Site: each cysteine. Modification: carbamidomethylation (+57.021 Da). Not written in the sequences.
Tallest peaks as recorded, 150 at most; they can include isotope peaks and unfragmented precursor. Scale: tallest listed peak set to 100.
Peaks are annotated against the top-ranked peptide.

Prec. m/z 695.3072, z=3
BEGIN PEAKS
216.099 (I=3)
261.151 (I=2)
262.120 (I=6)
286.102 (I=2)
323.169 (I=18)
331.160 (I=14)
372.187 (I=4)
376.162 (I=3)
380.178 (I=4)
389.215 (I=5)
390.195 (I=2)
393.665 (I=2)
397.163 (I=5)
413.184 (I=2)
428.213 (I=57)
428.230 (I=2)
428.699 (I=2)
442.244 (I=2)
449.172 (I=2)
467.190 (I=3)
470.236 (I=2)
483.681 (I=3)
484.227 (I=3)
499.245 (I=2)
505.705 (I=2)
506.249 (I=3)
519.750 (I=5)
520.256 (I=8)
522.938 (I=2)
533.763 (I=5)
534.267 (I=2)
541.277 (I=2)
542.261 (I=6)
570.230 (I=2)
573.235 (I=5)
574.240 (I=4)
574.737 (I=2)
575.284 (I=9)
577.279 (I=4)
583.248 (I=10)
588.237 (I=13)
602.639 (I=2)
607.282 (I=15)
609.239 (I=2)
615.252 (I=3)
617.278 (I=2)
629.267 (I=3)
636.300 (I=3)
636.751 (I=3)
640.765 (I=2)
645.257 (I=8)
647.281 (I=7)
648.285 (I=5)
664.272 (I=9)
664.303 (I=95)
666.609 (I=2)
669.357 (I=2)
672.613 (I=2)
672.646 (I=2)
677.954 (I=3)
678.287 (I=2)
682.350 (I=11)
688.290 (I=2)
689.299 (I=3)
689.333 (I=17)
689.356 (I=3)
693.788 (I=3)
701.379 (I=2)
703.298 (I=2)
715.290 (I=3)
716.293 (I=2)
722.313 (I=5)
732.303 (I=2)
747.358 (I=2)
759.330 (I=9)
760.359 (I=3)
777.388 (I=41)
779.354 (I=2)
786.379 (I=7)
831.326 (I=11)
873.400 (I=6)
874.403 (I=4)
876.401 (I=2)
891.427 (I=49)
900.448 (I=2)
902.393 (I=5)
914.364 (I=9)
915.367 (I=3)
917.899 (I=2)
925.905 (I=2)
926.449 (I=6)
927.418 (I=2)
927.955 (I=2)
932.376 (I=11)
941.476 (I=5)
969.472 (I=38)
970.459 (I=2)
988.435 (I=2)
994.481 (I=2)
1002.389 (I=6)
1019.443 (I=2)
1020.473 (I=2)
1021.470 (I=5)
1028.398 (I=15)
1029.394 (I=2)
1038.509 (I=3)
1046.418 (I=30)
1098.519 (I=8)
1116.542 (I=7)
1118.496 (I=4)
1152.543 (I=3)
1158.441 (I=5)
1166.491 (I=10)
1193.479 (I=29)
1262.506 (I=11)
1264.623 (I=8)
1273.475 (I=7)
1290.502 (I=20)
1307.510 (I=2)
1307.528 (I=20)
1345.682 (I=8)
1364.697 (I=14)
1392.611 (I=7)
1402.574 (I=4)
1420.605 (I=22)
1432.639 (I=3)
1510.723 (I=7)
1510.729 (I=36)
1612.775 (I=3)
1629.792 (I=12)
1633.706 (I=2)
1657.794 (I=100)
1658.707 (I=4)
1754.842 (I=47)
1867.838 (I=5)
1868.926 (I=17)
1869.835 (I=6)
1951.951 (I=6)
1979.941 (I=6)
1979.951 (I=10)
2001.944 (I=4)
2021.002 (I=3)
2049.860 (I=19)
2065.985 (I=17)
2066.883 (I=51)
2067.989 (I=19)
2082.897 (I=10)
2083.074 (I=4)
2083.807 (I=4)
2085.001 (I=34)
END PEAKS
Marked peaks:
- y2 +NK, 261.151
- y3 +Q, 389.215
- y4 +W[+31.9898], 607.282
- y5 +G, 664.303
- y6 +L, 777.388
- y7 +N, 891.427
- y8 +F, 1038.509
- y8 2+, 519.750
- y9 +N, 1152.543
- y13, 1633.706
- y15 +SF, 1867.838
- b5, 588.237
- b7 +NE, 831.326
- b8 +T, 932.376
- b9 +N, 1046.418
- b10 +F, 1193.479
- b11 +N, 1307.528
- b12 +L, 1420.605
- y3-NH3, 372.187
- y5-NH3, 647.281
- y6-NH3, 760.359
- y8-NH3, 1021.470
- y15-NH3 2+, 925.905
- b3-H2O, 286.102
- b5-H2O, 570.230
- b8-H2O, 914.364
- b9-H2O, 1028.398
- b11-NH3, 1290.502
- b11-H2O 2+, 645.257
- b12-H2O, 1402.574
- a12, 1392.611
- precursor-H2O 3+, 689.299
- int. NFN, 376.162
- y5-NH3 13C, 648.285
- b8-H2O 13C, 915.367
- b9-H2O 13C, 1029.394
Peptide matches:
  DTSFHNETNFNLGW[+31.9898]QNK [90%]
Molecular formula: C90H126N26O32
Monoisotopic mass: 2082.9031 Da
Matched intensity: 34%
Backbone bonds with an ion: 12 of 16
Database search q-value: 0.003
Protein match: Uncharacterized protein (Amuc_0435, B2UNG1)
Order not fixed by the main ion series: D1-T2, S3-F4, N6-E7, N16-K17

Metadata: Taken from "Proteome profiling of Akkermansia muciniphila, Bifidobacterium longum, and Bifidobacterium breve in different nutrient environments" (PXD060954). The sample comes from Akkermansia muciniphila ATCC BAA-835. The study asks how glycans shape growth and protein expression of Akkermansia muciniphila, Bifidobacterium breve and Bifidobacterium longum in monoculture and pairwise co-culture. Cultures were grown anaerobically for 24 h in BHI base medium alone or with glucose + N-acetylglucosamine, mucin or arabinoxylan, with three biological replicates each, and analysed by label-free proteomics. Peptides were generated by digestion with trypsin. Acquired on timsTOF Pro.